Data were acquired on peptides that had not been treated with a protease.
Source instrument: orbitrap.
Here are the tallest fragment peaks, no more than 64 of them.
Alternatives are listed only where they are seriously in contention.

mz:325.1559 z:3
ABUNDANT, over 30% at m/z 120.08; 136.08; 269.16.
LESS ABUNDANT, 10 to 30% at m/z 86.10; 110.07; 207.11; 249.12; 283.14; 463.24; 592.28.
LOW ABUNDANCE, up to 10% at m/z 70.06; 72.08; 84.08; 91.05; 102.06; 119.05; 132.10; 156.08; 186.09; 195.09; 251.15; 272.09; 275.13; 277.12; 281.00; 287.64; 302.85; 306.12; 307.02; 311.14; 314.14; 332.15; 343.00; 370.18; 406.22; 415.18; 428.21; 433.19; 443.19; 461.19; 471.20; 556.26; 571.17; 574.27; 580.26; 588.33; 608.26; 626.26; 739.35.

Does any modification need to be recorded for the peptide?
Negative.

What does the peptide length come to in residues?
8 residues long.

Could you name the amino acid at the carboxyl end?
The residue is leucine or isoleucine (L/I).

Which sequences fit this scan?
#1 AYFEGHHL - 99%

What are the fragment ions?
{"86.10": "imm. L/I", "102.06": "imm. E", "110.07": "imm. H", "120.08": "imm. F", "132.10": "y1", "136.08": "imm. Y", "195.09": "GH internal", "207.11": "a2", "249.12": "FE-CO internal", "251.15": "y2-H2O", "269.16": "y2", "275.13": "HH internal", "277.12": "FE internal", "283.14": "YF-CO internal", "287.64": "y5-H2O 2+", "311.14": "YF internal", "332.15": "GHH internal", "370.18": "y6 2+", "406.22": "y3", "461.19": "EGHH internal", "463.24": "y4", "471.20": "FEGH internal", "574.27": "y5-H2O", "592.28": "y5", "739.35": "y6"}

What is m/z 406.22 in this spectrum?
m/z 406.22 is assigned as y3, that is, the last 3 residues (HHL), charge 1+.

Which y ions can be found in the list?
y1, y2, y3, y4, y5 and y6.

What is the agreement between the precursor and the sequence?
m/z calculated: 325.1557. Resulting error: +0.5 ppm.

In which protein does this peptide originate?
E3 ubiquitin-protein ligase TTC3 (TTC3, P53804), residues 1383 to 1390.